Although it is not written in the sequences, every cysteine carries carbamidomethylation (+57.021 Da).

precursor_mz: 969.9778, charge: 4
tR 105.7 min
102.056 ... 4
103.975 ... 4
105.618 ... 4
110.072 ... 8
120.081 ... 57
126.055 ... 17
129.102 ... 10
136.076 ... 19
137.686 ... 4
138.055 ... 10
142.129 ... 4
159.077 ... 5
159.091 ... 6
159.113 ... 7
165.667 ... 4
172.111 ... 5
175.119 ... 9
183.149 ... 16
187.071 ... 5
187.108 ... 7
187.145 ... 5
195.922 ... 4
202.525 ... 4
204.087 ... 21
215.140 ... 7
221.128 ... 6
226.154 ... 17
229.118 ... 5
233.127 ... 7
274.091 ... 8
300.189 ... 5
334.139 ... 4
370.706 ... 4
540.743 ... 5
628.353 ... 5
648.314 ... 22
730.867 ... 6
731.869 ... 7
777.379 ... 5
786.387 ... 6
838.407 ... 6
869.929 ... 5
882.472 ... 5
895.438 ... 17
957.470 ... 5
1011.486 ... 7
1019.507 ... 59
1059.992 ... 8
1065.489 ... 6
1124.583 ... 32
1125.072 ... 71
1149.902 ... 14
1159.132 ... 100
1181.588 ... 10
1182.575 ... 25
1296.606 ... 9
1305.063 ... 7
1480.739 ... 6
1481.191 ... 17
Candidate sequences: {"GEFPPYPKPGEISNDPITFNTNLMGYPDRPGWLR with an M+1 precursor": "90%"}
PTMs: none
Calculated monoisotopic mass: 3874.8777 Da
Intensity explained: 36%
From protein: Epsilon-sarcoglycan (SGCE, O43556)
Location: 69-102
Protein's organism: Homo sapiens
Measured neutral mass: 3875.882 Da (M+1 peak)
Fragment assignments:
* 175.12 = y1
* 628.35 = y5
* 730.87 = y12^2
* 838.41 = y14^2
* 895.44 = y15^2
* 1019.51 = y17^2
* 1124.58 = y19^2
* 1480.74 = y26^2
* 1181.59 = y31^3
* 187.07 = b2
* 334.14 = b3
* 882.47 = y7-17
* 648.31 = b12-17^2
* 159.08 = a2
* 102.06 = immonium E
* 120.08 = immonium F
* 136.08 = immonium Y
* 159.09 = immonium W

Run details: Species of origin: Homo sapiens. Conditions of this sample: material: cerebrospinal fluid; method: label-free nanoLC-MS/MS, Q Exactive DDA Top12. The data were collected using HCD fragmentation.